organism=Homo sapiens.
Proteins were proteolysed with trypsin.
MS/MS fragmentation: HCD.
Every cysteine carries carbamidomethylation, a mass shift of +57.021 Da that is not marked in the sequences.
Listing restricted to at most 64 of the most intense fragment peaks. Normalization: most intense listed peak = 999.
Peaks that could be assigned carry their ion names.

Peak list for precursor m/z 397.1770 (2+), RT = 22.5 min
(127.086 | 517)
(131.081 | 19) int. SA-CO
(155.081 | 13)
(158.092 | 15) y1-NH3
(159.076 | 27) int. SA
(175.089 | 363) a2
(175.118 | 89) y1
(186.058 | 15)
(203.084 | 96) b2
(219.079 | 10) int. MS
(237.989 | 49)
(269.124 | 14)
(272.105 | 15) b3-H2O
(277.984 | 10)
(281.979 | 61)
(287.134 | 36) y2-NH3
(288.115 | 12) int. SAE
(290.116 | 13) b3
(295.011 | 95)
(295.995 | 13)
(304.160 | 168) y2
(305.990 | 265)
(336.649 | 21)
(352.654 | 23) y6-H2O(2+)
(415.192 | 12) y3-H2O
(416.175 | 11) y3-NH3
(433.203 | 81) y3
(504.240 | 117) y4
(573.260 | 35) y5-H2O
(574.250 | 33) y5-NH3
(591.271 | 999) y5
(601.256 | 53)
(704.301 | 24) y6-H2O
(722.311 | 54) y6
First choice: AMSAEER (confidence 99%)
Elemental formula: C30H52N10O13S | Backbone bonds with an ion: 6 of 6 | Source protein: 5-formyltetrahydrofolate cyclo-ligase (MTHFS, P49914) | Protein positions: 23-29 | Species: Homo sapiens